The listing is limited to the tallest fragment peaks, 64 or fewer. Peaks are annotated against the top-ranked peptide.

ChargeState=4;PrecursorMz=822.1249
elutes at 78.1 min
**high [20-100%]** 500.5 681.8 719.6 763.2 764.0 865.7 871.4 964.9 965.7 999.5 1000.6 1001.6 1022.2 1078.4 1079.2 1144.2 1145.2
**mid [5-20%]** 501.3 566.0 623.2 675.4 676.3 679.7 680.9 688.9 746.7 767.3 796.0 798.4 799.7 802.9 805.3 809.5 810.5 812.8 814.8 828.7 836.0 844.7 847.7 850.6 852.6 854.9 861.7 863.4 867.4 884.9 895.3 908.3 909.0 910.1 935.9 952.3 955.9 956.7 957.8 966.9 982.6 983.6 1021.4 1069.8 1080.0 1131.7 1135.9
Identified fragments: {"675.4": "y5", "999.5": "y8 +PNL", "500.5": "y8^2+", "688.9": "b12^2+", "908.3": "b15^2+ +FYE", "964.9": "b16^2+ +I", "1021.4": "b17^2+ +L", "1078.4": "b18^2+ +N", "1144.2": "b19^2+ +M", "1000.6": "y8 iso1"}
Sequence: ADNNFNKEQQ[+0.9840]N[+0.9840]AFYEILNMPNLNEEQR (very low); ADNNFNKEQ[+0.9840]QN[+0.9840]AFYEILNMPNLNEEQR (very low); ADN[+0.9840]NFNKEQQN[+0.9840]AFYEILNMPNLNEEQR (very low); ADNN[+0.9840]FNKEQQN[+0.9840]AFYEILNMPNLNEEQR (very low)
Same sequence; the site is what is uncertain.
Precursor neutral mass: 3284.470 Da

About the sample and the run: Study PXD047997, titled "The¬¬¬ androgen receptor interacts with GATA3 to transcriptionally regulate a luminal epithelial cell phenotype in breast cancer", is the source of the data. Taxon: Homo sapiens. Conditions of this sample: material: breast cancer cell line chromatin; extract: chromatin immunoprecipitation (RIME). Proteolysis: trypsin. Mass spectrometer: LTQ Orbitrap Velos. Fragmentation method: CID. Fragments were measured at unit resolution, so match them within 0.5 m/z.